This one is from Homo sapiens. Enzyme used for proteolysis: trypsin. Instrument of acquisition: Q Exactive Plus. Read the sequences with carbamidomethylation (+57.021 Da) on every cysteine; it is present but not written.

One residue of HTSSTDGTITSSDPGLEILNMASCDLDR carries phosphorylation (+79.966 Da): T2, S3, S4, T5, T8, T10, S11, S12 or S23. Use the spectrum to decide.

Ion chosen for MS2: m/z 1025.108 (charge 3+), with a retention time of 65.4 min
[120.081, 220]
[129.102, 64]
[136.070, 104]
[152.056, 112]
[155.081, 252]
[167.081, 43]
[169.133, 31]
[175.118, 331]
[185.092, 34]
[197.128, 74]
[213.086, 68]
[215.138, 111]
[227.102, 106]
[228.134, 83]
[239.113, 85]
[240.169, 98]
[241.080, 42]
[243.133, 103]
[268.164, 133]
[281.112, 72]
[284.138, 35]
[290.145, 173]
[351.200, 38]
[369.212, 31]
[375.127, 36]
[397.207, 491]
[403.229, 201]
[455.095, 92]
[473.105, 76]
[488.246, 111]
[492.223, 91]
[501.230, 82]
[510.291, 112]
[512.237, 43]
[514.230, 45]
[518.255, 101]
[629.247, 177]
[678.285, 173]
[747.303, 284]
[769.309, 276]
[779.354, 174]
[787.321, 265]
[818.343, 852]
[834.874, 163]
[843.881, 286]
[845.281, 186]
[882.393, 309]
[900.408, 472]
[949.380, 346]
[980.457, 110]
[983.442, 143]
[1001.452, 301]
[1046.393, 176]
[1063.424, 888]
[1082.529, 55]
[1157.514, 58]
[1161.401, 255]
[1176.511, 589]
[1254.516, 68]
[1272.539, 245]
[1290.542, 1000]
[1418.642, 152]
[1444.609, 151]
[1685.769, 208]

Ion(s) y(6) at 845.281, y(9) at 1161.401 and b(13) at 1290.542: match for S23, no match for S12. Judged by y(6) at 845.281, y(9) at 1161.401 and b(13) at 1290.542, the fit is to S23 and not to S11. S23 fits b(10) at 1001.452, y(9) at 1161.401 and b(13) at 1290.542; the alternative, T10, fails to. The modified residue is S23: HTSSTDGTITSSDPGLEILNMAS[Phospho]CDLDR.

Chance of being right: 99%
Matched peaks: 155.081: internal PG; 175.118: y(1); 185.092: internal DP-CO; 197.128: internal TI-H2O; 213.086: internal DP; 215.138: internal TI; 228.134: internal LN; 239.113: b(2); 243.133: internal LE; 268.164: internal PGL; 290.145: y(2); 397.207: internal PGLE; 403.229: y(3); 492.223: b(10)-H2O++; 501.230: b(10)++; 510.291: internal PGLEI; 514.230: b(5); 518.255: y(4); 629.247: b(6); 678.285: y(5); 747.303: y(6)-H3PO4; 769.309: b(8)-H2O; 779.354: b(16)++; 787.321: b(8); 818.343: y(7)-H3PO4; 834.874: b(17)-H2O++; 843.881: b(17)++; 845.281: y(6); 882.393: b(9)-H2O; 900.408: b(9); 949.380: y(8)-H3PO4; 983.442: b(10)-H2O; 1001.452: b(10); 1063.424: y(9)-H3PO4; 1157.514: b(12)-H2O; 1161.401: y(9); 1176.511: y(10)-H3PO4; 1272.539: b(13)-H2O; 1290.542: b(13); 1418.642: y(12)-H3PO4; 1444.609: b(15)